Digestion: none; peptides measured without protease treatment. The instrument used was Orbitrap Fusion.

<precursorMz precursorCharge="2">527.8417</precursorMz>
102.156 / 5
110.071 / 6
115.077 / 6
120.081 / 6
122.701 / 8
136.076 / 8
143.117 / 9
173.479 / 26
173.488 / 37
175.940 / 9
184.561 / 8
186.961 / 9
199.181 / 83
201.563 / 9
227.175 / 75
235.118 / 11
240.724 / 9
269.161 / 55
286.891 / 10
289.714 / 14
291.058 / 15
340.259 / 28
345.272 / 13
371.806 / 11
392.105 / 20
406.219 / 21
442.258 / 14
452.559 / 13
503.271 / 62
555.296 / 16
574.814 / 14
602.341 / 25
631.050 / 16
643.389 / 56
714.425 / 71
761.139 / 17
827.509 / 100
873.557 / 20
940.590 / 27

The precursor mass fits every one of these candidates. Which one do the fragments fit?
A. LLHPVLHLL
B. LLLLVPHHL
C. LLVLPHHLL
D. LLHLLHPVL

Answer: B, LLLLVPHHL.

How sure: secure, 99%
Marked peaks: y2 at 269.161; y3 at 406.219; y4 at 503.271; y5 at 602.341; b2 at 227.175; b3 at 340.259; a2 at 199.181; imm(H) at 110.071